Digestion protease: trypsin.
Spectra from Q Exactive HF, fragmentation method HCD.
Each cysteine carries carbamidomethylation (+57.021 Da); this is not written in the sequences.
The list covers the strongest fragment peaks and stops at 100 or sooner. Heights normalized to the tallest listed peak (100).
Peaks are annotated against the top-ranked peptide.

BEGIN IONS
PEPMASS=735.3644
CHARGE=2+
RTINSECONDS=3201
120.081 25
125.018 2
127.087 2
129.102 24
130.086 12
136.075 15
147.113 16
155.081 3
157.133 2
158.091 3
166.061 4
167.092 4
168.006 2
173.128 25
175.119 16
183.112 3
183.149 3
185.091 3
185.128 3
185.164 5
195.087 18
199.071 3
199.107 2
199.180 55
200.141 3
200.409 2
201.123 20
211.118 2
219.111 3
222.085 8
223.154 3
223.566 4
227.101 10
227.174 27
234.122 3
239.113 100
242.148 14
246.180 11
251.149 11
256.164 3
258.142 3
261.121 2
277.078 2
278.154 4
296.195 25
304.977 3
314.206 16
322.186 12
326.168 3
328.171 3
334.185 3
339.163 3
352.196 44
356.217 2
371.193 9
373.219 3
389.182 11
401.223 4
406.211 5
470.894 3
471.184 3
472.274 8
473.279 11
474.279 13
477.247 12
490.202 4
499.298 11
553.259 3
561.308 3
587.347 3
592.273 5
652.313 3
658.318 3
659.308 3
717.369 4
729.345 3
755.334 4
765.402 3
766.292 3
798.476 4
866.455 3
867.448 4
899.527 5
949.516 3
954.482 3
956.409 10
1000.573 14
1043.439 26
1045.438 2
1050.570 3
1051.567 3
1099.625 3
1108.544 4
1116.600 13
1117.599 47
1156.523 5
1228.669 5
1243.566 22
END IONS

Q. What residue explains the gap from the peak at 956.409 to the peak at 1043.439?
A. The gap amounts to 87.030; the matching residue is serine (S) at residue mass 87.032.

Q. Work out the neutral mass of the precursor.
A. The calculation (m/z − 1.00728) × 2 returns 1468.714 Da.

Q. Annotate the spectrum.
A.
y1 +K: 147.113
y2 +M: 278.154
y3 +Q: 406.211
y4 +A: 477.247
y5 +D: 592.273
y6 +Y: 755.334
y8 +SN: 956.409
y9 +S: 1043.439
y10 +L: 1156.523
y11 +S: 1243.566
b2 +LL: 227.174
b3 +S: 314.206
y1-H2O: 129.102
y1-NH3: 130.086
y3-NH3: 389.182
b3-H2O: 296.195
a2: 199.180
immonium Y: 136.075

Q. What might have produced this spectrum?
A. LLSLSSNYDAQMK (prob. 0.99)

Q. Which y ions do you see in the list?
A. y1, y2, y3, y4, y5, y6, y8, y9, y10 and y11.

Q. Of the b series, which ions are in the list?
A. b2 and b3.